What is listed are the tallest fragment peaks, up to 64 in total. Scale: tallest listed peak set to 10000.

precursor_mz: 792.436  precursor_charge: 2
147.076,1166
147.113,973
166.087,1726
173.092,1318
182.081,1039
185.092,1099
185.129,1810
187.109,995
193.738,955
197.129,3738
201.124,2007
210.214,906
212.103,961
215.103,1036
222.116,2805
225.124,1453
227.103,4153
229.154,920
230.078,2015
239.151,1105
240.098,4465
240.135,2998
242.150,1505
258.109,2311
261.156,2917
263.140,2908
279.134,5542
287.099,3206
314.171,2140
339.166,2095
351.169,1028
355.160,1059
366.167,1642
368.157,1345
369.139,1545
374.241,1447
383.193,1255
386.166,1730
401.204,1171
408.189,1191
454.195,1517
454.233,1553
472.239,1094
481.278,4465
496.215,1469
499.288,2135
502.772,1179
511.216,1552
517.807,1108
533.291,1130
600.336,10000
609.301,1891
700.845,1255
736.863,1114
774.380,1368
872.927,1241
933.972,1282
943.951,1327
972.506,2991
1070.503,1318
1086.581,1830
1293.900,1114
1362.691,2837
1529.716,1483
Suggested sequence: EQKLIDASVPELNK
Estimated probability: 99%
Close rivals: none found
Calculated mass: 1582.8566 Da
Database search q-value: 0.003
Identified fragments: y5 = 600.34, b2-H2O = 240.10, b4-H2O = 481.28, y9 = 972.51, y2 = 261.16, b2 = 258.11, b4 = 499.29, PELN internal = 454.23, y3 = 374.24, y1 = 147.11

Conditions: The sample was taken from Caenorhabditis elegans. Sample details: strain: syp-4::ha(ie29); gfp::cosa-1(meIs8); genotype: HA-tagged SYP-4, GFP-tagged COSA-1; material: meiotic nuclei from germline; time: young adult (48 hours after L1); medium: peptone-enriched nematode growth medium with E. coli OP50; treatment: bait: anti-HA antibody (SYP-4::HA); extract: anti-HA immunoprecipitation, in-gel digestion. Protease used: chymotrypsin.